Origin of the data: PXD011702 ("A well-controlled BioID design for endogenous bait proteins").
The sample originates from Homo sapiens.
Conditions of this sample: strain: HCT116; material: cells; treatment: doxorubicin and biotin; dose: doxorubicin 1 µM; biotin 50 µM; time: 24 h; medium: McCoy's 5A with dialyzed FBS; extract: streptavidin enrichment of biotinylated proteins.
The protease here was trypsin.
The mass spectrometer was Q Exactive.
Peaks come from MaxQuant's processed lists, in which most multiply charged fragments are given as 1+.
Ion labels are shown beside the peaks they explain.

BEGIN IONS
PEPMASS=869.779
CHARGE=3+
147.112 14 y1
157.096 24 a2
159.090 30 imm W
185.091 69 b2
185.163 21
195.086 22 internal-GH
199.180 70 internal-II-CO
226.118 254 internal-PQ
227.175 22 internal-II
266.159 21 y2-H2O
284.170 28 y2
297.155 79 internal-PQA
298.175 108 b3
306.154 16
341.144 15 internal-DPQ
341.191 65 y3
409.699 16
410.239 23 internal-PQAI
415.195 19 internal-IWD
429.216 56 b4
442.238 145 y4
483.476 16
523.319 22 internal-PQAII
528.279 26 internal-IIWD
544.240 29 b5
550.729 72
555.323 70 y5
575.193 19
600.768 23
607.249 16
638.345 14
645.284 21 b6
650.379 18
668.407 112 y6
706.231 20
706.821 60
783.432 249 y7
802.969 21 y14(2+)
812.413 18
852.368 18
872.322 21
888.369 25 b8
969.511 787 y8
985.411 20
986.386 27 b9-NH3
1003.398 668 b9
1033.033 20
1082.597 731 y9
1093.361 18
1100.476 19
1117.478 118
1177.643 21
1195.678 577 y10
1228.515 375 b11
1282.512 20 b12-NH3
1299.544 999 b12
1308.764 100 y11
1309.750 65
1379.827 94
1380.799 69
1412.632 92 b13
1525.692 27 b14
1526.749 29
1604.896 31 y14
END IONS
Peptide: SPLMDTQDDPQAIIIWDILTGHK (98%)
Mods: none
Calculated mass: 2606.3050 Da
Explained intensity: 88%
Species: Homo sapiens
Cleavage: one end was not made by the enzyme
Order not shown by the fragments: S1-P2, Q7-D8, P10-Q11